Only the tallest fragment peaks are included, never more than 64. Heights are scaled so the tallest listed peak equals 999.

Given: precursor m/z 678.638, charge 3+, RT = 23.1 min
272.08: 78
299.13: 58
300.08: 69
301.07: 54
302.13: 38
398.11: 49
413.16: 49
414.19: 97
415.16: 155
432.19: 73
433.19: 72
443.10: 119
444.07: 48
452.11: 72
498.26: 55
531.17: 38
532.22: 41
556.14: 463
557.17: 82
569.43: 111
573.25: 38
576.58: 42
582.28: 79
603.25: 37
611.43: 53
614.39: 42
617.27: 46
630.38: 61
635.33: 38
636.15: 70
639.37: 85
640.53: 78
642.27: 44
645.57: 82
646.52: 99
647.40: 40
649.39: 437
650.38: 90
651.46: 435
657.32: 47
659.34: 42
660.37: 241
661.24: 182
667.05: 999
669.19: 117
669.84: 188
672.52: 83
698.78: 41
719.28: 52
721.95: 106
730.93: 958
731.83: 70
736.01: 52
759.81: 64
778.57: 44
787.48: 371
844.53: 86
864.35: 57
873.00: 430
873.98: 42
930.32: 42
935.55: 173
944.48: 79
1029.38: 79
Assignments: 272.08 (b2-H2O), 443.10 (b4-H2O), 498.26 (y4), 556.14 (b5-H2O), 557.17 (b5-H2O isotope), 569.43 (y9 2+), 611.43 (y5), 639.37 (b10-H2O 2+), 649.39 (y10 2+), 719.28 (b6-H2O), 721.95 (y11-H2O 2+), 730.93 (y11 2+), 787.48 (y12 2+), 844.53 (y13 2+), 873.00 (y14 2+), 935.55 (b15-H2O 2+)
What it could be:
1) EC[+57.0215]GNLYC[+57.0215]HNM[+15.9949]QLTLHK - firm, 98%
Modified residues: carbamidomethylation on C2, carbamidomethylation on C7 and oxidation on M10; Formula: C84H132N26O27S3; Theoretical neutral mass: 2032.8917 Da; Intensity explained: 44%; Bond coverage: 8 of 15; Order taken from the database: E1-C2, H8-Q11, T13-K16

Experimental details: The sample: run type: standard; material: synthetic tryptic peptide pool. MS instrument: Orbitrap Fusion ETD | fragmentation: CID. Fragment masses are of low resolution, good to about 0.5 m/z. No biological sample was used; the peptides were synthesised.